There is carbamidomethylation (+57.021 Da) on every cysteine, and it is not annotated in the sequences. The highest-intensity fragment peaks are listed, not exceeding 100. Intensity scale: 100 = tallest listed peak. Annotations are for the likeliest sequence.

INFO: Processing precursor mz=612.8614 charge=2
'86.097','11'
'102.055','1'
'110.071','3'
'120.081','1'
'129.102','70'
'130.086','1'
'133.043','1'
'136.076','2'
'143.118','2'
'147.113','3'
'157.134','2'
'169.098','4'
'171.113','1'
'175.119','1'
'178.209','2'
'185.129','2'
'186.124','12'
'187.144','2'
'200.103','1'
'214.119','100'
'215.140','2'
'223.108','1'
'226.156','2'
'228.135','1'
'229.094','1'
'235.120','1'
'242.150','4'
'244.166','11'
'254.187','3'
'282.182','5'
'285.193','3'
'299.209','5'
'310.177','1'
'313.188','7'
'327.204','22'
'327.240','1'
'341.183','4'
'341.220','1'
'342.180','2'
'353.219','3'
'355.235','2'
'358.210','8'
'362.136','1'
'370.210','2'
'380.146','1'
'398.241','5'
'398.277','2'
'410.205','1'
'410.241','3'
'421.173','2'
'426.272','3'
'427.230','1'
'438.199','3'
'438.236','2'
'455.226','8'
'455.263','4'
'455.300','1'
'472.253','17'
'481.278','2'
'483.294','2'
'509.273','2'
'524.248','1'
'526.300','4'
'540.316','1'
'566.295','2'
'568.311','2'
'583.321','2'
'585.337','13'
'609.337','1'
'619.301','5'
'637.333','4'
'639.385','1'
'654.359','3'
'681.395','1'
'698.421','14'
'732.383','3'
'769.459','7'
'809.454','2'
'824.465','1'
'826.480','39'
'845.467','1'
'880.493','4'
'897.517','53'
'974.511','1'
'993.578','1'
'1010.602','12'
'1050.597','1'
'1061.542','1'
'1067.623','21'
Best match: unassigned

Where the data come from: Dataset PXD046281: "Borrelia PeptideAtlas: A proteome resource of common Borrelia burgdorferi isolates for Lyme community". Species of origin: Borreliella burgdorferi. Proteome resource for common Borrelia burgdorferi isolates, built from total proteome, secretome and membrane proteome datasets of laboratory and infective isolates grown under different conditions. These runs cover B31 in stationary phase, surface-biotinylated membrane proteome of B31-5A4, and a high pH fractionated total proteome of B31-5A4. Sample conditions: run type: fraction series; strain: B31-5A4; extract: total proteome, high pH reversed-phase fractionation; fraction: fraction 9.